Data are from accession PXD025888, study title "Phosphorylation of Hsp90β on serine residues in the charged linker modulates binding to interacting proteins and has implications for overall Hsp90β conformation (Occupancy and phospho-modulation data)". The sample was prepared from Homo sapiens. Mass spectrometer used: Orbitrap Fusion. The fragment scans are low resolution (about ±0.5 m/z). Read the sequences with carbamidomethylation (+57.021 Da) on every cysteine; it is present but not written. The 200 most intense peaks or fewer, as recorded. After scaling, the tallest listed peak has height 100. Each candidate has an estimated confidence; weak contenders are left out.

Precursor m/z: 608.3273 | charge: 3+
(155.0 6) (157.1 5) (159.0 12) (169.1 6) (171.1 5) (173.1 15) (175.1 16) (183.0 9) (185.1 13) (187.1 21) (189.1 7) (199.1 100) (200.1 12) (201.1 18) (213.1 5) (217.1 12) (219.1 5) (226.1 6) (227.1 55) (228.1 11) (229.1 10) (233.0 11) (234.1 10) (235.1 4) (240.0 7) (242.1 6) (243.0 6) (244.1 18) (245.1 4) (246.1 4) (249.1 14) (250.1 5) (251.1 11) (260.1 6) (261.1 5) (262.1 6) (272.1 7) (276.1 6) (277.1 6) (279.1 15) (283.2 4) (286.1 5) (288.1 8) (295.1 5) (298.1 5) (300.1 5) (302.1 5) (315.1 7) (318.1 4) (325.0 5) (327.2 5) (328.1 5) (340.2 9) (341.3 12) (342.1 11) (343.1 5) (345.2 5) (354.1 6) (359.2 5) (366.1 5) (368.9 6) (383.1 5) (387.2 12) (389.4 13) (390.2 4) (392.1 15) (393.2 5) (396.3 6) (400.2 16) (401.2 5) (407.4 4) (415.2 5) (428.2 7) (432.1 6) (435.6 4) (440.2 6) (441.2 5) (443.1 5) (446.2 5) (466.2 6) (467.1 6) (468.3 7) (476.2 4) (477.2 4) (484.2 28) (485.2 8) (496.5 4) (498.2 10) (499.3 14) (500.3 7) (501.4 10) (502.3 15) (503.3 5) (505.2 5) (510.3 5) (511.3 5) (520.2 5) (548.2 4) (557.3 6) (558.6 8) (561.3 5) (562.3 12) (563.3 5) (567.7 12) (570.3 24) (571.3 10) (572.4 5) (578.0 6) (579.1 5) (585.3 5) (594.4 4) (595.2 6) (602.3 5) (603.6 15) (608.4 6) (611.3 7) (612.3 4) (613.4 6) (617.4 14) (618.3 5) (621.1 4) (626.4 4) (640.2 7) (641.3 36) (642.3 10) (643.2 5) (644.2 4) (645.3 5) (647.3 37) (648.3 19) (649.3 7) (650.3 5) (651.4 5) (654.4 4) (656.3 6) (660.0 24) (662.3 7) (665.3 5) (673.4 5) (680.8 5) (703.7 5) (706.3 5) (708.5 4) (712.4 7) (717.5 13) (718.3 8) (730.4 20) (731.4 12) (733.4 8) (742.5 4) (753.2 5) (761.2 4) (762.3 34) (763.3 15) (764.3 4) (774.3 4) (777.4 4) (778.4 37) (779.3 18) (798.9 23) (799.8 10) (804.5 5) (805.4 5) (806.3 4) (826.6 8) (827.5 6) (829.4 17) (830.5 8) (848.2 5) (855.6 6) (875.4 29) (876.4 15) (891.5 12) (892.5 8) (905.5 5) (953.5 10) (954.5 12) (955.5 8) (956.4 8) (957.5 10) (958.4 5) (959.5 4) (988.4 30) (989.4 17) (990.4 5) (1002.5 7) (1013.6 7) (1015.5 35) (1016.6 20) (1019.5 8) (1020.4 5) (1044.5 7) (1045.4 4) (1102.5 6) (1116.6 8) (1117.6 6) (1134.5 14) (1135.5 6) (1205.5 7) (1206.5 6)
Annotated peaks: 185.1 = y1 | 199.1 = a2 | 227.1 = b2 | 400.2 = y4 | 401.2 = y4 M+1 | 499.3 = y5 | 505.2 = b4 | 567.7 = y11 2+ | 570.3 = y6 | 571.3 = y6 M+1 | 603.6 = y12 2+ | 641.3 = y7 | 642.3 = y7 M+1 | 660.0 = y13 2+ | 717.5 = y14 2+ | 778.4 = y8 | 779.3 = y8 M+1 | 798.9 = y15 2+ | 891.5 = y9 | 892.5 = y9 M+1 | 1019.5 = y10 | 1020.4 = y10 M+1 | 1134.5 = y11 | 1135.5 = y11 M+1
Potential peptides:
  LLYDLADQLHAAVGASR[Label:13C(6)15N(4)] (0.99)
Molecular formula: C74[13C]6H129N19[15N]4O25 | Calculated monoisotopic mass: 1821.9613 Da | Precursor error: -0.7 ppm | Protein's organism: Homo sapiens | Precursor neutral mass: 1821.960 Da | Order taken from the database: G14-S16